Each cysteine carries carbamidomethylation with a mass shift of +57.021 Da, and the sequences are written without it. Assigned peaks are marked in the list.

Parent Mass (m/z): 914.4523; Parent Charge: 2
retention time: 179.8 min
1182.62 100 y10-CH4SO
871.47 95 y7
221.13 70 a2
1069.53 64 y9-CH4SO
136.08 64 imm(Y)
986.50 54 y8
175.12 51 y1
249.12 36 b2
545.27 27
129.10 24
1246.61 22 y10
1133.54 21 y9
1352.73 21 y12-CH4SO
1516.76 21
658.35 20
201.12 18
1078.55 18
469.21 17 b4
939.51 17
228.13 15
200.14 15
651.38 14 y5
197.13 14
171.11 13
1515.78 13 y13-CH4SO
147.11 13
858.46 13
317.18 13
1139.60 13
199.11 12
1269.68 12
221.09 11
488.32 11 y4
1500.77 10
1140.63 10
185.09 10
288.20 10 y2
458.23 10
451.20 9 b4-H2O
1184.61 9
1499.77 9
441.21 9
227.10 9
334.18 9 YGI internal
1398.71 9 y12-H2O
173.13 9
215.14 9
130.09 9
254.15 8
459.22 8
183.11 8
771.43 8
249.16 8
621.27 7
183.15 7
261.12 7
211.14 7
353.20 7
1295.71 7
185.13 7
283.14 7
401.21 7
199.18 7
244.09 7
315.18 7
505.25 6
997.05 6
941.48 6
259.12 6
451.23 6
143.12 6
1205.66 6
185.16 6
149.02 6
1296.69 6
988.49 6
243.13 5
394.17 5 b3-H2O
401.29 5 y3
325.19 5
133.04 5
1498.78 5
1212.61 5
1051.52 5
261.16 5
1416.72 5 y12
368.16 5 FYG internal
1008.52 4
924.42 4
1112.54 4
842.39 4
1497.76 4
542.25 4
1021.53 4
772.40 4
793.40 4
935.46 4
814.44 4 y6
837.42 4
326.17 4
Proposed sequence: TFYGILM(ox)DGYYSIIR (firm)
Modifications: oxidation on M7 | Calculated mass: 1826.8913 Da | Backbone bonds with an ion: 13 of 14 | Protein match: Phosphatidylinositol-3-phosphatase SAC1 (G4VJY4) | Neutral mass: 1826.890 Da | Order taken from the database: T1-F2

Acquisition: Organism(s): Schistosoma mansoni. The digestion used trypsin.